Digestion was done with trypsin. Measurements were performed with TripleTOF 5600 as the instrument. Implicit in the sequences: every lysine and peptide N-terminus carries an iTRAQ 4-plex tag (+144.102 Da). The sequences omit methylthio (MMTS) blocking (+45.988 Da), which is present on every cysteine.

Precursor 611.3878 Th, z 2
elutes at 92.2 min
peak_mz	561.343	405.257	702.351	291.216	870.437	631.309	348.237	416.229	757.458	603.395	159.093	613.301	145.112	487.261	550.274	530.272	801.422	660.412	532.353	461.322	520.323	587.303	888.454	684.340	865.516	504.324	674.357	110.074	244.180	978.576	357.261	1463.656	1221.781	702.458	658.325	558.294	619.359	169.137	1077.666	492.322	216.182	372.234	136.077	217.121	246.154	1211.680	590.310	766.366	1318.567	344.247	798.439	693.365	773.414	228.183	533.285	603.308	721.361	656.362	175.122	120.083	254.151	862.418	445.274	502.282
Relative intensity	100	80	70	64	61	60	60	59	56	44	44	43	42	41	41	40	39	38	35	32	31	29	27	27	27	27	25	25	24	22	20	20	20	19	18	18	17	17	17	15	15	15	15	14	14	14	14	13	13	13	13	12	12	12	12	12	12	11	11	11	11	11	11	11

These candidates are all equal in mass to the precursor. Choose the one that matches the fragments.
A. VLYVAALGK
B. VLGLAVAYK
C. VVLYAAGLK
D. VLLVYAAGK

A, peptide VLYVAALGK.

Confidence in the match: 99%
Ion assignments: [(291.22, "y1"), (348.24, "y2"), (461.32, "y3"), (532.35, "y4"), (603.40, "y5"), (702.46, "y6"), (865.52, "y7"), (244.18, "b1"), (357.26, "b2"), (520.32, "b3"), (216.18, "a1"), (492.32, "a3"), (1221.78, "precursor"), (136.08, "Imm-Y")]